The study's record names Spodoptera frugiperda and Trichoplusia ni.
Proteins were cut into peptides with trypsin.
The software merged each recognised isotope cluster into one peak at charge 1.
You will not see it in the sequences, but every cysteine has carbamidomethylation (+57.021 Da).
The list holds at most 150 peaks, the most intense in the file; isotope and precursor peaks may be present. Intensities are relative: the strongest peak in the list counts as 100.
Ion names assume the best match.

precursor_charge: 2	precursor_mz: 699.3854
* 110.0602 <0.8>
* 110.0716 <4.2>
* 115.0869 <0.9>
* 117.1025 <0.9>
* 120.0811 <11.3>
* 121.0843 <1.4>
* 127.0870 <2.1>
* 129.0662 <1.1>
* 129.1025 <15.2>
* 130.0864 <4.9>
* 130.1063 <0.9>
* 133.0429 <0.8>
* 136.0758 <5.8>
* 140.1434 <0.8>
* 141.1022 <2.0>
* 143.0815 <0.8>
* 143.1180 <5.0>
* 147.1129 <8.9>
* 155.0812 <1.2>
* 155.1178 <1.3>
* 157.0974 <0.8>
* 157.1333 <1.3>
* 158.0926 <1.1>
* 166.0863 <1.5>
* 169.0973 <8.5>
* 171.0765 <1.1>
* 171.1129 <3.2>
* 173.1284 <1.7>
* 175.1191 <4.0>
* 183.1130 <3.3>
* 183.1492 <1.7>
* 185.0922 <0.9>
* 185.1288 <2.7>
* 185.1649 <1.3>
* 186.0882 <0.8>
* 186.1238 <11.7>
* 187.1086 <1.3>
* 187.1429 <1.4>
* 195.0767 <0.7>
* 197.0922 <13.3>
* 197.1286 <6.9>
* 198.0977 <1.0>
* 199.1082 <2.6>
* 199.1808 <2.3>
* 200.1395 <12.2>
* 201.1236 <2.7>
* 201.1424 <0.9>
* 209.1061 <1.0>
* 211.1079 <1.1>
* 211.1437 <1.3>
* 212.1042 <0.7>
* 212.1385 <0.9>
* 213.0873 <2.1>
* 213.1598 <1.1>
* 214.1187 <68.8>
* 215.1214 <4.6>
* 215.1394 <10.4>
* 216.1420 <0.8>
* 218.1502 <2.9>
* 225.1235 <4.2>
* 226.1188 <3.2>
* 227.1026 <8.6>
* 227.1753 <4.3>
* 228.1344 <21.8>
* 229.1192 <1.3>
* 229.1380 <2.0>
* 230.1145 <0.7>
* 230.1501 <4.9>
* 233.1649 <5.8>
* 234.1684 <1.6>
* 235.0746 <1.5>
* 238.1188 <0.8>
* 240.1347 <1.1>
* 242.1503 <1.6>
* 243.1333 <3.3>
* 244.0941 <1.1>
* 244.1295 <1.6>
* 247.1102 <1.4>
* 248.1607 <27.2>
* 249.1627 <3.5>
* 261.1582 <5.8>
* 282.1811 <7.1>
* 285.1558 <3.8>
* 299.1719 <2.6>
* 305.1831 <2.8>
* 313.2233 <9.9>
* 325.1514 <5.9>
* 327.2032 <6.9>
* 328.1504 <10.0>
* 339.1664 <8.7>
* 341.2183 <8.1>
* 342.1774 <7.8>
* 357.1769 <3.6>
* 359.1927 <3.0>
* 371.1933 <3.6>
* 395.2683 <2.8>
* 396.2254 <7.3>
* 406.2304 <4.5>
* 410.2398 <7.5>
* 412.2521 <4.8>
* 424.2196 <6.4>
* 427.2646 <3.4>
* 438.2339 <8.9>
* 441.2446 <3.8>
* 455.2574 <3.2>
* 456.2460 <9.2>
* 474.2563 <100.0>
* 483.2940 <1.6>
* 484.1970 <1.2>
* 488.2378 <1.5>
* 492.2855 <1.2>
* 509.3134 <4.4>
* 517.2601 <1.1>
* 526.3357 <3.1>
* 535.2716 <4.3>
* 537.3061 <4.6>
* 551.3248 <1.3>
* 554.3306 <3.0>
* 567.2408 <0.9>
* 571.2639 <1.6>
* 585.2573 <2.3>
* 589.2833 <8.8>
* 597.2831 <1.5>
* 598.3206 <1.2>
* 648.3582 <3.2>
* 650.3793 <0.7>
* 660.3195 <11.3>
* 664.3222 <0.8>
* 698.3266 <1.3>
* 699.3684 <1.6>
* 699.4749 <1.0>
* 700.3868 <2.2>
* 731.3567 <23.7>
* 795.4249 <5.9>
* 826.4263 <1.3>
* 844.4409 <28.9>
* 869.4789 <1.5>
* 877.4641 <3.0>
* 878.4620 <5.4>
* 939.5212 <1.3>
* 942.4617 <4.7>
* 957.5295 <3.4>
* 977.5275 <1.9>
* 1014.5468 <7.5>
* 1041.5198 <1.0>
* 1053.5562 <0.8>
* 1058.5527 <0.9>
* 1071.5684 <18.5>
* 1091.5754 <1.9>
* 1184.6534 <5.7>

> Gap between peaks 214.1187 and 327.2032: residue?
Delta = 113.0845; match: leucine or isoleucine (L/I) (residue mass 113.0841).

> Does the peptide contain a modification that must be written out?
No, nothing to report.

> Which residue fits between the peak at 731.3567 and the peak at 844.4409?
gap=113.0842; residue=leucine or isoleucine (L/I); residue mass=113.0841

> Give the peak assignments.
y1 (147.11), y2 (248.16), y4 (474.26), y5 (589.28), y6 (660.32), y7 (731.36), y8 (844.44), y9 (957.53), y10 (1014.55), y11 (1071.57), y12 (1184.65), b2 (214.12), b3 (327.20), b5 (441.24), b6 (554.33), y1-H2O (129.10), y1-NH3 (130.09), y2-H2O (230.15), y3-H2O (359.19), y4-H2O (456.25), y7-H2O++ (357.18), y8-H2O (826.43), y9-H2O (939.52), y11-H2O (1053.56), b2-NH3 (197.09), b5-NH3 (424.22), b6-NH3 (537.31), a2 (186.12), a6 (526.34), internal-AA-CO (115.09), internal-AA (143.08), internal-LG-CO (143.12), internal-IA-CO (157.13), internal-LG (171.11), internal-DP-CO (185.09), internal-IA (185.13), internal-PE-CO (199.11), internal-II-CO (199.18), internal-NL-CO (200.14), internal-DP (213.09), internal-PE (227.10), internal-II (227.18), internal-NL (228.13), internal-NLG (285.16), internal-PET (328.15), internal-LGGI (341.22), internal-NLGG (342.18), internal-IAAD (371.19), y1-H2O 13C (130.11), b2-NH3 13C (198.10), internal-NL-CO 13C (201.14), b2 13C (215.12), internal-NL 13C (229.14), y2 13C (249.16)

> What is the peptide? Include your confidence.
VNLGGIIAADPETK
Confidence: 0.99